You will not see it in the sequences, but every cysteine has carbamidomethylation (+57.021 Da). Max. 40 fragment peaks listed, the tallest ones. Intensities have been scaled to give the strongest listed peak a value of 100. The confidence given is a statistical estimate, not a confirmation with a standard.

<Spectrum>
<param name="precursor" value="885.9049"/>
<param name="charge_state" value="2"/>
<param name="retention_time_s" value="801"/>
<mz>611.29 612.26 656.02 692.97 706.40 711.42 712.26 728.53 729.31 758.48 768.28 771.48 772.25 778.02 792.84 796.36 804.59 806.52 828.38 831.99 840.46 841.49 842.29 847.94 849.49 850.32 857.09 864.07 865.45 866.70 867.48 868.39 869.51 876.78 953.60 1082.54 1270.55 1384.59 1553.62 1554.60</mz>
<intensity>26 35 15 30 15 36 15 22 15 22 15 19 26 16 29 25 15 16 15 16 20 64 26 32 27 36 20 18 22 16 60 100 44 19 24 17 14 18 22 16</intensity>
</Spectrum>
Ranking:
1. SVEAGGSTEGKYEEEAK | 99%
Molecular formula: C73H115N19O32 | Mass error: -0.2 ppm | Share of listed intensity explained: 22% | Backbone bonds with an ion: 8 of 16 | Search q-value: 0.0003 | Order taken from the database: S1-V2, S7-T8, G10-K11, Y12-E15, A16-K17
Fragment assignments:
mz,ion
692.97,y13 2+
728.53,y14 2+
768.28,y6
792.84,y15 2+
876.78,p-H2O 2+
953.60,y8
1082.54,y9
1270.55,y11
1384.59,y13
1553.62,b15
1554.60,b15 isotope

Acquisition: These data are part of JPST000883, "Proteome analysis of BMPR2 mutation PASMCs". Sample organism: Mus musculus. The sample: material: pulmonary artery smooth muscle cells; genotype: BMPR2 mutant, PERK conditional knockout; treatment: hypoxia. Digested with trypsin. Acquisition instrument: Orbitrap Fusion ETD. Fragments were measured at unit resolution, so match them within 0.5 m/z.